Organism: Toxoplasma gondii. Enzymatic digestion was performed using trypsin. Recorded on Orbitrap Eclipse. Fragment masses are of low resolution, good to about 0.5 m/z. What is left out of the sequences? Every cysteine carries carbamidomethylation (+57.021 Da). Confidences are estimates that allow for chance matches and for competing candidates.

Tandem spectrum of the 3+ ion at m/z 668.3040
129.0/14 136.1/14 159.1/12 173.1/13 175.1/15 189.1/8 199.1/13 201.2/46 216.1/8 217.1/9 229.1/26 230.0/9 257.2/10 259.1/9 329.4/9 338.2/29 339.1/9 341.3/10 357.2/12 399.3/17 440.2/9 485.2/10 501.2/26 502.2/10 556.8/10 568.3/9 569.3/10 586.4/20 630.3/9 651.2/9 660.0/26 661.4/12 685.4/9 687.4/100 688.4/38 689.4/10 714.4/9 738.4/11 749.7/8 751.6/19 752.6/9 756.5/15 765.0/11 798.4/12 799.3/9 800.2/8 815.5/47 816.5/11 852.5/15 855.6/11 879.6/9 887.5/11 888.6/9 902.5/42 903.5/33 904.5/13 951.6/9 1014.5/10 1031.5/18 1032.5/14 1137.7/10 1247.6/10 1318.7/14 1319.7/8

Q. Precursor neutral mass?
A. 2001.890 Da [(m/z − 1.00728) × 3].

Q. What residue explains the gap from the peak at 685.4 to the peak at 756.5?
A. The match is alanine (A): gap 71.1, residue mass 71.0.

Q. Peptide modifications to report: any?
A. No modifications to list.

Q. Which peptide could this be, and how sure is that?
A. DLQQTVASEESQGEYYR
Estimated confidence: 0.99

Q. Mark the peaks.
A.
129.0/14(?) 136.1/14(Y immonium) 159.1/12(?) 173.1/13(?) 175.1/15(y1+) 189.1/8(?) 199.1/13(?) 201.2/46(a2+) 216.1/8(?) 217.1/9(?) 229.1/26(b2+) 230.0/9(?) 257.2/10(?) 259.1/9(?) 329.4/9(?) 338.2/29(y2+) 339.1/9(?) 341.3/10(?) 357.2/12(b3+) 399.3/17(?) 440.2/9(?) 485.2/10(b4+) 501.2/26(y3+) 502.2/10(y3+ 13C) 556.8/10(?) 568.3/9(b5-H2O+) 569.3/10(?) 586.4/20(b5+) 630.3/9(y4+) 651.2/9(?) 660.0/26(y11++) 661.4/12(?) 685.4/9(b6+) 687.4/100(y5+) 688.4/38(y5+ 13C) 689.4/10(?) 714.4/9(?) 738.4/11(b7-H2O+) 749.7/8(?) 751.6/19(?) 752.6/9(?) 756.5/15(b7+) 765.0/11(?) 798.4/12(y6-NH3+) 799.3/9(?) 800.2/8(?) 815.5/47(y6+) 816.5/11(y6+ 13C) 852.5/15(?) 855.6/11(?) 879.6/9(?) 887.5/11(?) 888.6/9(?) 902.5/42(y7+) 903.5/33(?) 904.5/13(?) 951.6/9(?) 1014.5/10(y8-NH3+) 1031.5/18(y8+) 1032.5/14(y8+ 13C) 1137.7/10(?) 1247.6/10(y10+) 1318.7/14(y11+) 1319.7/8(y11+ 13C)